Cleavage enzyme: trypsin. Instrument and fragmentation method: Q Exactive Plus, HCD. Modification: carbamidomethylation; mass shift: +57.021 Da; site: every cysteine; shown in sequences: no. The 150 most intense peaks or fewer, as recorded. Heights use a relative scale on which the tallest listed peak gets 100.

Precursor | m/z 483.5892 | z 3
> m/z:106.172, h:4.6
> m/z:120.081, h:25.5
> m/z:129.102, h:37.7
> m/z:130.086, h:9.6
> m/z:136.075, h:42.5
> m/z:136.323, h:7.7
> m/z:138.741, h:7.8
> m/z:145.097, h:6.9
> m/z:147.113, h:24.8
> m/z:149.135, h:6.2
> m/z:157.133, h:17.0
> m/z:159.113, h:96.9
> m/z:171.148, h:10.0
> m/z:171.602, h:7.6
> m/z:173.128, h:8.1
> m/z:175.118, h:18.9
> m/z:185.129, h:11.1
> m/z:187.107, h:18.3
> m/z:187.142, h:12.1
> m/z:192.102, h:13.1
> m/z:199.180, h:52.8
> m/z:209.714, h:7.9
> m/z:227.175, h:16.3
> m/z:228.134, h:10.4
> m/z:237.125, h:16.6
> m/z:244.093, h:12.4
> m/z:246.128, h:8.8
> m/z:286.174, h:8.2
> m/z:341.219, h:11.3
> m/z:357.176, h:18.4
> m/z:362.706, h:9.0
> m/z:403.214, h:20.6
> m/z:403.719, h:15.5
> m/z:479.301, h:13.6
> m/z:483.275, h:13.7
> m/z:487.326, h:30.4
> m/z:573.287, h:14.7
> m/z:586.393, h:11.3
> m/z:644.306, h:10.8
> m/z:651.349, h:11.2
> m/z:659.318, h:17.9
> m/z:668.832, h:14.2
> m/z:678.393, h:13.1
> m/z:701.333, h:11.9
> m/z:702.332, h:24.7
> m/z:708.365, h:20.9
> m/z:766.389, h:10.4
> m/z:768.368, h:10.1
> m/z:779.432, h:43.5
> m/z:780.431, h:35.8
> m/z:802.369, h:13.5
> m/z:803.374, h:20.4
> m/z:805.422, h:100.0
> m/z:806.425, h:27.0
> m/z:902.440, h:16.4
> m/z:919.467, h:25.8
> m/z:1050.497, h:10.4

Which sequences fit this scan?
ILATMNPGGDFGKK 99%

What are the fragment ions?
- immonium F, 120.081
- y1-H2O, 129.102
- y1-NH3, 130.086
- y1, 147.113
- a2, 199.180
- b2, 227.175
- internal-LAT, 286.174
- y8^2, 403.214
- y8^2 isotope, 403.719
- y4, 479.301
- y6, 651.349
- y7, 708.365
- y8, 805.422
- y8 isotope, 806.425
- y9-NH3, 902.440
- y9, 919.467
- y10, 1050.497

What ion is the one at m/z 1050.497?
The ion y10 gives the peak at m/z 1050.497; it corresponds to the last 10 residues (MNPGGDFGKK), charge 1+.

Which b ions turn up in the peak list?
b2.

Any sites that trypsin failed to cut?
missed=1; after K13.